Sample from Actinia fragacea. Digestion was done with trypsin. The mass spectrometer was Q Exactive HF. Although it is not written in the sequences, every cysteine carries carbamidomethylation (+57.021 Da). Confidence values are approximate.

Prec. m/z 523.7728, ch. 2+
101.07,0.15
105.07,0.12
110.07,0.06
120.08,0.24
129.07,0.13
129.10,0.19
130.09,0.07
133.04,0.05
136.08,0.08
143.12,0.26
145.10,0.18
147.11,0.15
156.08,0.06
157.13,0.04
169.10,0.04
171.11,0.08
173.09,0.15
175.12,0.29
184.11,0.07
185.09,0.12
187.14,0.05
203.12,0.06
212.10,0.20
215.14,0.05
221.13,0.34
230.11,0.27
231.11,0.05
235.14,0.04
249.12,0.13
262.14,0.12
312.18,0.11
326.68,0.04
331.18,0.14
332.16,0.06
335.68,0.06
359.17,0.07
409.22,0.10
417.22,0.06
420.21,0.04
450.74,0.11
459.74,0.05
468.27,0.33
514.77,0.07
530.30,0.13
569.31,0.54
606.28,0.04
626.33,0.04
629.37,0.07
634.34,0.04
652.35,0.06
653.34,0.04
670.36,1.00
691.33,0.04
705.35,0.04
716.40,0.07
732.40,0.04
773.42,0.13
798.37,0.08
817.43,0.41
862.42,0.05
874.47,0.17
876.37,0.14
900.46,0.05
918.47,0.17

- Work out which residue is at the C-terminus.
  R, that is, arginine.

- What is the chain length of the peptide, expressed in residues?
  10 residues long.

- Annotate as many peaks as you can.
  {"670.36": "y_6+", "569.31": "y_5+", "817.43": "y_7+", "221.13": "internal-TF-CO", "468.27": "y_4+", "175.12": "y_1+", "230.11": "b_3+", "120.08": "imm F", "212.10": "b_3-H2O+", "145.10": "internal-AT-CO", "918.47": "y_8+", "173.09": "internal-AT", "101.07": "a_2+", "249.12": "internal-TF", "129.07": "b_2+", "312.18": "y_2+", "450.74": "y_8-H2O++", "409.22": "y_7++", "359.17": "b_4-H2O+", "514.77": "precursor-H2O++", "335.68": "y_6++", "110.07": "imm H", "652.35": "y_6-H2O+", "900.46": "y_8-H2O+", "231.11": "internal-TF-H2O", "459.74": "y_8++", "653.34": "y_6-NH3+", "326.68": "y_6-H2O++"}

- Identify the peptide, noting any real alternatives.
  * GATFTTGVHR: 0.99

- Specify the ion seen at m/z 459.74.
  That peak, m/z 459.74, is y_8++: the last 8 residues (TFTTGVHR), charge 2+.